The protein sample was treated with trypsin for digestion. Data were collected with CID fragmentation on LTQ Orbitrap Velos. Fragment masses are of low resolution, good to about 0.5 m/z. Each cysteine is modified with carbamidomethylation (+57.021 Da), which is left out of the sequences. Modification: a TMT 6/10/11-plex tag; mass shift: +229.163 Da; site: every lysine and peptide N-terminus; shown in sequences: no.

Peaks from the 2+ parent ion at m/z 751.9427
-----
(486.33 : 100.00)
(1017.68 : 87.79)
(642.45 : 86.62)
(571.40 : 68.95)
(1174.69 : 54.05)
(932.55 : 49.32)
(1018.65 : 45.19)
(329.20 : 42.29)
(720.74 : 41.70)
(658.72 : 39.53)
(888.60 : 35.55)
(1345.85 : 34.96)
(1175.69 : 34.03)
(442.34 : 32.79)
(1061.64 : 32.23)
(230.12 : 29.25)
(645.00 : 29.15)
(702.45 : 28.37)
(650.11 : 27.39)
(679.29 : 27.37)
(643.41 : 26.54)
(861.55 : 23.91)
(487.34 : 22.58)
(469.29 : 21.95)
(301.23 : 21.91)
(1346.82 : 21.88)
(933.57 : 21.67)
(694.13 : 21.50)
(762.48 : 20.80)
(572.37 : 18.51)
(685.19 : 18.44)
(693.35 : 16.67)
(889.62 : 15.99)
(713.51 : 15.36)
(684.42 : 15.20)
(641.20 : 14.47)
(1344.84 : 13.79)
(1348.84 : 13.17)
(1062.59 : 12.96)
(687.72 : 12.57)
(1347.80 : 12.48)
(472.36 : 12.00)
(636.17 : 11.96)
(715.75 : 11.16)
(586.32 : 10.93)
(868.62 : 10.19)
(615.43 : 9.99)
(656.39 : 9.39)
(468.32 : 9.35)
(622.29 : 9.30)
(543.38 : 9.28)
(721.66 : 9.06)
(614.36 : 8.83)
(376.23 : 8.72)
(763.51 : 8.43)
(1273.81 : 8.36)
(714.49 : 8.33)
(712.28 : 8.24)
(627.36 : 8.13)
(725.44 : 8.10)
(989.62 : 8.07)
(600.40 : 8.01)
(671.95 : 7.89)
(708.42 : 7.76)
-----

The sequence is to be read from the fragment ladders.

The neutral mass of the precursor (m/z 751.9427, 2+) is 1501.871 Da.

y-ion series, C-terminus onward, starting at 19.018 (water plus a proton):
y? 486.33: +467.31 = residues left unassigned
y? 615.43: +129.10 = E
y? 762.48: +147.05 = F
y? 861.55: +99.07 = V
y? 932.55: +71.00 = A
y? 1061.64: +129.09 = E
y? 1174.69: +113.05 = L/I
Subtract the last y ion from the whole peptide (MH+): 328.19 = V with the terminal +229.16

From the N-terminus, the b series, with one proton (1.007) as its origin:
b1 329.20: +328.19 = V with the terminal +229.16
b2 442.34: +113.14 = L/I
b3 571.40: +129.06 = E
b4 642.45: +71.05 = A
b6 888.60: +246.15 = a gap (could be D + M, or F + V, or M(+15.99) + V, in either order)
b7 1017.68: +129.08 = E
Between the last b ion and the whole peptide (MH+ - H2O): 467.19 = residues left unassigned

Result: VLEAVFE[467.31], incomplete where a mass is shown. Mass does not tell L from I, so L stands for either.

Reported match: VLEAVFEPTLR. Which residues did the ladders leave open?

PTLR accounts for the 467.31 gap (calc. 467.286).
Peptide mass: 1501.871 Da (calculated).

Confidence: 99%
Peaks accounted for: 486.33 is y4 | 615.43 is y5 | 762.48 is y6 | 861.55 is y7 | 932.55 is y8 | 1061.64 is y9 | 1174.69 is y10 | 329.20 is b1 | 442.34 is b2 | 571.40 is b3 | 642.45 is b4 | 888.60 is b6 | 1017.68 is b7 | 468.32 is y4-H2O | 469.29 is y4-NH3 | 301.23 is a1 | 543.38 is a3 | 614.36 is a4 | 713.51 is a5 | 989.62 is a7 | 487.34 is y4 13C | 572.37 is b3 13C | 643.41 is b4 13C | 763.51 is y6 13C | 889.62 is b6 13C | 933.57 is y8 13C | 1018.65 is b7 13C | 1062.59 is y9 13C | 1175.69 is y10 13C